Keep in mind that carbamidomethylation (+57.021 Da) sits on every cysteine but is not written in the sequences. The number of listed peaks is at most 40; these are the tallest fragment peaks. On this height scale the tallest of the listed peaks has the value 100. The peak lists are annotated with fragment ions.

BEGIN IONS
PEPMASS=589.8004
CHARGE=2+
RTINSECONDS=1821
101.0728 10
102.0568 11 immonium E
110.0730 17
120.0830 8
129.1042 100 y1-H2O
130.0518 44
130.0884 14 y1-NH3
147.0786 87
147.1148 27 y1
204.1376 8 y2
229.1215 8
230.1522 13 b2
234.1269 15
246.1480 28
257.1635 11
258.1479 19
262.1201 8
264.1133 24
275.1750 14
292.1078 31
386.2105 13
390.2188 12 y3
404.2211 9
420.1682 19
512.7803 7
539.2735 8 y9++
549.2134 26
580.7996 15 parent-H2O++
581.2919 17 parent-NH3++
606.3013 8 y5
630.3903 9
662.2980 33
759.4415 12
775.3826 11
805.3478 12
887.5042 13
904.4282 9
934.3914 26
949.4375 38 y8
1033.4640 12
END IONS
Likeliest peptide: TKDEVSEWGK
Confidence in the match: 90%
Next best: none
Formula: C51H79N13O19; Monoisotopic mass: 1177.5615 Da; Error: +21.0 ppm; Bond coverage: 6 of 9; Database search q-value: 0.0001; Observed mass: 1177.586 Da; Order not shown by the fragments: D3-V5, S6-E7

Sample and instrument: Sample conditions: material: bacterial cells; medium: meat simulation medium; time: exponential growth phase. The protease here was trypsin. Mass spectrometer Q Exactive HF-X, fragmentation HCD.